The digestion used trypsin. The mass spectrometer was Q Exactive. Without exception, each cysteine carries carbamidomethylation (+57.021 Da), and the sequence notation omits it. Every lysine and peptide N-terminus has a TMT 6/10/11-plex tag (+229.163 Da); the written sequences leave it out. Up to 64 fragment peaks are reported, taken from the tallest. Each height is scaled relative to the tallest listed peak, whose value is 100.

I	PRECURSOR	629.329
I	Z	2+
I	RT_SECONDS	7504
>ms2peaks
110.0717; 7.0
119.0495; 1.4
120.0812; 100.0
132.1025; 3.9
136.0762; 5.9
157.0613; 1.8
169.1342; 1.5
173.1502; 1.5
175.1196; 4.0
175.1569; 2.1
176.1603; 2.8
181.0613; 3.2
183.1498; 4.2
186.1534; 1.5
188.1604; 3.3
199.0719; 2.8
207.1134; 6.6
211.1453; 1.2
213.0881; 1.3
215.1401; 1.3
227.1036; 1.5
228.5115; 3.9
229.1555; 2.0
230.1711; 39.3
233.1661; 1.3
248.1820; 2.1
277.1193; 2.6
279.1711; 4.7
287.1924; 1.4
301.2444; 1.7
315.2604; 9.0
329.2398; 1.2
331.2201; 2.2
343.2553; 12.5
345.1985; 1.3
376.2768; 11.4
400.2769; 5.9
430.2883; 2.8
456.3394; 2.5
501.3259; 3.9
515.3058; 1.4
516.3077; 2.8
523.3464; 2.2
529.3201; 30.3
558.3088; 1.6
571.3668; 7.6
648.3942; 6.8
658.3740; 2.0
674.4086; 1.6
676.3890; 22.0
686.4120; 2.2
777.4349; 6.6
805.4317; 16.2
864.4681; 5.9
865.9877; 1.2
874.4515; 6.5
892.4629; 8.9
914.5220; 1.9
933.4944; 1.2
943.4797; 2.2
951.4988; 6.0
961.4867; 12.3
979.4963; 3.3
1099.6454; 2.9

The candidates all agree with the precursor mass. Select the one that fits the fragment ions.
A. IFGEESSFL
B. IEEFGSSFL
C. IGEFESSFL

IGEFESSFL, listed as C.

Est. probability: 0.99
Interpreted peaks: 132.1025 -> y1+ +L | 279.1711 -> y2+ +F | 343.2553 -> b1+ +I | 400.2769 -> b2+ +G | 529.3201 -> b3+ +E | 676.3890 -> b4+ +F | 805.4317 -> b5+ +E | 892.4629 -> b6+ +S | 979.4963 -> b7+ +S | 658.3740 -> b4-H2O+ | 874.4515 -> b6-H2O+ | 961.4867 -> b7-H2O+ | 315.2604 -> a1+ | 501.3259 -> a3+ | 648.3942 -> a4+ | 777.4349 -> a5+ | 864.4681 -> a6+ | 951.4988 -> a7+ | 277.1193 -> int EF | 120.0812 -> imm. F | 230.1711 -> intact tag